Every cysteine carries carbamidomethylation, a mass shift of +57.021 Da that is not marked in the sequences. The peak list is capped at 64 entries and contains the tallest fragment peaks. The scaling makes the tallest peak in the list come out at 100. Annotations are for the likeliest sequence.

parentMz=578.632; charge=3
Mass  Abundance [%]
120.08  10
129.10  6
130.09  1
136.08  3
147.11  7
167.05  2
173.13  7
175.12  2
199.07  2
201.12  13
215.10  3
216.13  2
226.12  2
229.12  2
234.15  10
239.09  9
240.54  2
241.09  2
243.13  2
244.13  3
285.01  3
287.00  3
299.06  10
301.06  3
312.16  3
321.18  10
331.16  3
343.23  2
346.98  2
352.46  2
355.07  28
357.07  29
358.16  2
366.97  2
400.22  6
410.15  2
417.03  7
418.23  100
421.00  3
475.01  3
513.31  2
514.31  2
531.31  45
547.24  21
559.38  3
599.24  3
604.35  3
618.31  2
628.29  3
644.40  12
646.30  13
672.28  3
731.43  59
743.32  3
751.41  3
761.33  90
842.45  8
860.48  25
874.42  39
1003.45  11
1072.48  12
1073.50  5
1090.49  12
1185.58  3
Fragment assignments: 147.11 -> y_1 +K; 234.15 -> y_2 +S; 321.18 -> y_3 +S; 418.23 -> y_4 +P; 531.31 -> y_5 +L; 644.40 -> y_6 +I; 731.43 -> y_7 +S; 860.48 -> y_8 +E; 244.13 -> b_2 +KD; 331.16 -> b_3 +S; 547.24 -> b_5 +SE; 646.30 -> b_6 +V; 761.33 -> b_7 +D; 874.42 -> b_8 +L; 1003.45 -> b_9 +E; 1090.49 -> b_10 +S; 129.10 -> y_1-H2O; 130.09 -> y_1-NH3; 400.22 -> y_4-H2O; 513.31 -> y_5-H2O; 842.45 -> y_8-H2O; 226.12 -> b_2-H2O; 628.29 -> b_6-H2O; 743.32 -> b_7-H2O; 1072.48 -> b_10-H2O; 1185.58 -> b_11-H2O; 216.13 -> a_2; 618.31 -> a_6; 173.13 -> int SI-CO; 201.12 -> int SI; 215.10 -> int VD; 229.12 -> int EV; 243.13 -> int LE; 358.16 -> int DLE
Peptide call: KDSSEVDLESILPSSK [99%]
Elemental formula: C73H124N18O30
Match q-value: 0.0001
Organism: Trichoplusia ni
Observed mass: 1732.874 Da
Stretches of unproven order: K1-D2, S4-E5

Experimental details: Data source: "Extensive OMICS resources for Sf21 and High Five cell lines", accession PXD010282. Species in the dataset: Spodoptera frugiperda and Trichoplusia ni. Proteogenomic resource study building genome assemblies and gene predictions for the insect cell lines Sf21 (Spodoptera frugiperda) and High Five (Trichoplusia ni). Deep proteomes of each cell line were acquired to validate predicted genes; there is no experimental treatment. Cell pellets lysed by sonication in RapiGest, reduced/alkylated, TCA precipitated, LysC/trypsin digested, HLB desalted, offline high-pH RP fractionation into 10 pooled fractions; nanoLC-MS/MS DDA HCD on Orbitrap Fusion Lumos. Recorded for this sample: strain: High Five; material: cells; extract: tryptic peptides, high pH reversed-phase prefractionated; method: MaxQuant Andromeda peak list, HCD FTMS. Proteins were digested with trypsin. Fragment m/z values are singly charged equivalents where a charge could be assigned, and as recorded otherwise.